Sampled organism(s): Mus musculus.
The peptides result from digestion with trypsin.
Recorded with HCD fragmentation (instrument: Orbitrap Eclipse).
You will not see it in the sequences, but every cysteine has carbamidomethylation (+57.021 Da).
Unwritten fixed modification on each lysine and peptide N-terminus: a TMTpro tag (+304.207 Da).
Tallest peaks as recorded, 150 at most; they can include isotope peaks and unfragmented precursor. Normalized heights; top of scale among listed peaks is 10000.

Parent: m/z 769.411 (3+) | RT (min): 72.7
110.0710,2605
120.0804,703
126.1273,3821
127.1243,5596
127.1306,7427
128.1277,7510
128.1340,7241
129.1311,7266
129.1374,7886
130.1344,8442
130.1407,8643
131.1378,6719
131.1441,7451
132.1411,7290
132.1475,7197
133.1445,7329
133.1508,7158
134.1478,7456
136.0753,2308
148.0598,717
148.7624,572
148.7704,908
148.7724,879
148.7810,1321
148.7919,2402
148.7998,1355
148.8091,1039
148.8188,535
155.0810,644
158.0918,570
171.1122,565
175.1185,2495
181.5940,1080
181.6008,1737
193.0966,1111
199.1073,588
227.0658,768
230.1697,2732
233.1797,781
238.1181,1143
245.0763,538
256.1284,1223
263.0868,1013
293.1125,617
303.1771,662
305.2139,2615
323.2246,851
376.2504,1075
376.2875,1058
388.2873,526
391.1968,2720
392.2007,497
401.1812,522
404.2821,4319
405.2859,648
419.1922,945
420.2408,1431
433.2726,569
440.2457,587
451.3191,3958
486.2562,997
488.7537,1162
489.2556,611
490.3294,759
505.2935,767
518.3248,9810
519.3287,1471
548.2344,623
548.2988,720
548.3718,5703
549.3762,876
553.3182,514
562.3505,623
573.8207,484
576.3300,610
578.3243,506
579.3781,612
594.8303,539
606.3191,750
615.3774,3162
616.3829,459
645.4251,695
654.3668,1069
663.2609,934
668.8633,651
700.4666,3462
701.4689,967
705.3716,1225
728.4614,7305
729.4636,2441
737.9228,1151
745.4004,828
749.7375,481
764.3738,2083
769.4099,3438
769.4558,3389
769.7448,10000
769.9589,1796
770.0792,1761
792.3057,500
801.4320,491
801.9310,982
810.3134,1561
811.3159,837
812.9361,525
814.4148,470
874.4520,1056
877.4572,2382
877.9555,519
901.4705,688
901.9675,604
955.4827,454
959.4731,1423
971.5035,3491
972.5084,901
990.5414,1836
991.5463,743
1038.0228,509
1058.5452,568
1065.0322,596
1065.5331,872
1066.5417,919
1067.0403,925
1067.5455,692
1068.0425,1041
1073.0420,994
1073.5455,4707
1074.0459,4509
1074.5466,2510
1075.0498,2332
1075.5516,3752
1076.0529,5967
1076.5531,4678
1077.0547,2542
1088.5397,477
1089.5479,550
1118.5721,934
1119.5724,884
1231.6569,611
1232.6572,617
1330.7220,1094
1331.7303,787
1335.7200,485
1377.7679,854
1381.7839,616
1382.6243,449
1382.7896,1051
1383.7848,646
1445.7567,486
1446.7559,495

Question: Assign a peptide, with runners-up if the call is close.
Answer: AEAERDVLFPGYTHLQR, probability 99%

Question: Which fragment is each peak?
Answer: 110.0710: imm(H), 120.0804: imm(F), 126.1273: reporter, 127.1243: reporter, 127.1306: reporter, 128.1277: reporter, 128.1340: reporter, 129.1311: reporter, 129.1374: reporter, 130.1344: reporter, 130.1407: reporter, 131.1378: reporter, 131.1441: reporter, 132.1411: reporter, 132.1475: reporter, 133.1445: reporter, 133.1508: reporter, 134.1478: reporter, 136.0753: imm(Y), 158.0918: y1-NH3, 175.1185: y1, 303.1771: y2, 305.2139: whole tag, 376.2504: b1, 401.1812: int(ERD), 419.1922: int(PGYT), 486.2562: y8++, 488.7537: b6++, 489.2556: b6++ isotope, 505.2935: b2, 553.3182: y4, 576.3300: b3, 594.8303: b8++, 654.3668: y5, 705.3716: b4, 745.4004: b11++, 769.4099: p+++, 801.4320: y13++, 874.4520: y7, 877.4572: b13++, 877.9555: b13++ isotope, 901.4705: y15++, 901.9675: y15++ isotope, 959.4731: b6-NH3, 971.5035: y8, 972.5084: y8 isotope, 1058.5452: b7-NH3, 1118.5721: y9, 1119.5724: y9 isotope, 1231.6569: y10, 1232.6572: y10 isotope, 1330.7220: y11, 1331.7303: y11 isotope, 1335.7200: b9, 1445.7567: y12, 1446.7559: y12 isotope